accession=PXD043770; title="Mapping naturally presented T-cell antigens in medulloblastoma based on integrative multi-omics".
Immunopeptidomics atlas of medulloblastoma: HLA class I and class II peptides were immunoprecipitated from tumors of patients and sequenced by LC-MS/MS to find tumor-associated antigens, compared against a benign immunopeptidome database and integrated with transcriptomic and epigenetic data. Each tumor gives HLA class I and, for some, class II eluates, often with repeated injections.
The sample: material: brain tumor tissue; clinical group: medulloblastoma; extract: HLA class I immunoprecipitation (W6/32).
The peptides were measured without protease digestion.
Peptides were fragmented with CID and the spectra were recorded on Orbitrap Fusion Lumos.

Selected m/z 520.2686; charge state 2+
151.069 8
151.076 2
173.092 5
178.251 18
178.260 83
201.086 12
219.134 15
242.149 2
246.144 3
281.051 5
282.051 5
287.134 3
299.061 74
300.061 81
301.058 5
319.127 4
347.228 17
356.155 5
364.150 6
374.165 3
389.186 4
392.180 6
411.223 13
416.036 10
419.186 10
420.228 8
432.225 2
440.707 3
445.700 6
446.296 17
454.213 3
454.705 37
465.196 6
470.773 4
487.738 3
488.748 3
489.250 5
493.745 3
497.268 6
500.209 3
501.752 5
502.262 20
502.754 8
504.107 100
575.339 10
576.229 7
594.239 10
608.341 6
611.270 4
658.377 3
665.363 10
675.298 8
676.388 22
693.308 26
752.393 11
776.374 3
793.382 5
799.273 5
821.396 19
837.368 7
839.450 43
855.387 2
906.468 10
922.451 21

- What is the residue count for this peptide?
  9 residues in total.

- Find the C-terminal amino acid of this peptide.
  Valine (V).

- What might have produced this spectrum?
  AEYTEVKTV (confident)

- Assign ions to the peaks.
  [(173.092, "a2"), (201.086, "b2"), (219.134, "y2"), (347.228, "y3"), (364.150, "b3"), (411.223, "y7-H2O²⁺"), (420.228, "y7²⁺"), (446.296, "y4"), (465.196, "b4"), (575.339, "y5"), (576.229, "b5-H2O"), (594.239, "b5"), (658.377, "y6-H2O"), (675.298, "b6-H2O"), (676.388, "y6"), (693.308, "b6"), (821.396, "b7"), (839.450, "y7"), (922.451, "b8")]

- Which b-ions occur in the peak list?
  b2, b3, b4, b5, b6, b7 and b8.

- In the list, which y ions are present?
  y2, y3, y4, y5, y6 and y7.